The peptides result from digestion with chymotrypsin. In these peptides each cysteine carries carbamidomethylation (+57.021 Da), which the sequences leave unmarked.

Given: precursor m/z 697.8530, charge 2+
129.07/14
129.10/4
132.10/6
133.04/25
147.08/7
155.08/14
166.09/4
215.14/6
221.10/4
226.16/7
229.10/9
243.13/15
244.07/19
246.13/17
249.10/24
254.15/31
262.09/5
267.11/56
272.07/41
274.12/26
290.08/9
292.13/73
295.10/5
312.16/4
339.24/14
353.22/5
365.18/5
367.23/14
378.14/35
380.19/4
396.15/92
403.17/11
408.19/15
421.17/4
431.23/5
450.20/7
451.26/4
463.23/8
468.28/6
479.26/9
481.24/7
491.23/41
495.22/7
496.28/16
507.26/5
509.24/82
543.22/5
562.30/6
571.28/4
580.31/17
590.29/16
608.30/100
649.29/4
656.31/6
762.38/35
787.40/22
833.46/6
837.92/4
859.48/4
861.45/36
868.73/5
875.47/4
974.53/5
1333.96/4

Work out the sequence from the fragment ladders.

Converting the precursor at m/z 697.8530 (2+) to neutral mass gives 1393.691 Da.

From the C-terminus, the y series, with water plus one proton (19.018) as its origin:
y1 132.10: +113.08 = L/I
y2 292.13: +160.03 = C(+57.02)
y3 421.17: +129.04 = E
y(n) 787.40: +366.23 = a gap that this step does not resolve
Mass difference, last y ion to MH+: 607.30 = a gap that this step does not resolve

b series (read from the N-terminus; start 1.007, a proton):
b2 267.11: +266.10 = a mass that would fit E + H
b3 396.15: +129.04 = E
b4 509.24: +113.09 = L/I
b5 608.30: +99.06 = V
b7 762.38: +154.08 = a mass that would fit G + P
b8 861.45: +99.07 = V
b9 974.53: +113.08 = L/I
Delta mass, final b ion to full peptide (MH+ minus water): 402.16 = a gap that this step does not resolve

These singly charged ions give only part of the sequence: (266.10 Da)ELV(154.08 Da)VLECL. L = Leu or Ile.

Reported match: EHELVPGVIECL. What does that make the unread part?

EH accounts for the 266.10 gap (calc. 266.102).
PG accounts for the 154.08 gap (calc. 154.074).
The peptide's calculated mass is 1393.691 Da.

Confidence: 99%
Peak annotations:
y1	132.10
y2	292.13
y3	421.17
y7	787.40
b2	267.11
b3	396.15
b4	509.24
b5	608.30
b7	762.38
b8	861.45
b8 2+	431.23
b9	974.53
y2-H2O	274.12
y3-H2O	403.17
b2-H2O	249.10
b3-H2O	378.14
b4-H2O	491.23
b5-H2O	590.29
a4	481.24
a5	580.31
a8	833.46
int(PG)	155.08
int(EL-CO)	215.14
int(EL)	243.13
int(VPG)	254.15
int(EC-CO)	262.09
int(EC-H2O)	272.07
int(EC)	290.08
int(VPGV)	353.22
int(LVPG)	367.23
int(HEL)	380.19
int(HELV)	479.26
int(PGVIE)	496.28
int(PGVIEC)	656.31
imm C(cam)	133.04